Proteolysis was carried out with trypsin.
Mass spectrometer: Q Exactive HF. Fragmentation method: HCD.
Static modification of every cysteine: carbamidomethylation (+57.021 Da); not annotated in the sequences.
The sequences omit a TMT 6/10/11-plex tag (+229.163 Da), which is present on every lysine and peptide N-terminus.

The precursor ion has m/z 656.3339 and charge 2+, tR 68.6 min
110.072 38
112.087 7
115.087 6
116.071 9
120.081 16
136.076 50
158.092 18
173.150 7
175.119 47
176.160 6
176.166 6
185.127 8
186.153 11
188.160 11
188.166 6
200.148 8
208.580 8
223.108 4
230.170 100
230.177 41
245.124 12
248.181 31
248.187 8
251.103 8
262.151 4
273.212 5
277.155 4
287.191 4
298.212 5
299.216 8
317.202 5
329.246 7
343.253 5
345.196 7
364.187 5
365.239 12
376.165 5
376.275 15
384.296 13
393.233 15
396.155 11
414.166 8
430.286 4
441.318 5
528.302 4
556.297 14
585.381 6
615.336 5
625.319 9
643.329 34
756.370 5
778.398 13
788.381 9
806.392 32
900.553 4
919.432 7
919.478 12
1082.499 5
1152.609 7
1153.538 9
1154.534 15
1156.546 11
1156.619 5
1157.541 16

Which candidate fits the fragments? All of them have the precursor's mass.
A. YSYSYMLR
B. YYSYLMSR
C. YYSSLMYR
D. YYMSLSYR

B
Matches (b and y ions) = 4 for A, 9 for B, 6 for C and 6 for D.

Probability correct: 0.99
Marked peaks:
  112.087 immonium R-NH3
  136.076 immonium Y
  158.092 y1-NH3
  175.119 y1
  230.170 whole tag
  245.124 y2-NH3
  262.151 y2
  364.187 int SYL
  365.239 a1
  376.165 y3-NH3
  393.233 b1
  396.155 int YSY-H2O
  414.166 int YSY
  528.302 a2
  556.297 b2
  615.336 a3
  625.319 b3-H2O
  643.329 b3
  756.370 y6
  778.398 a4
  788.381 b4-H2O
  806.392 b4
  919.432 y7
  919.478 b5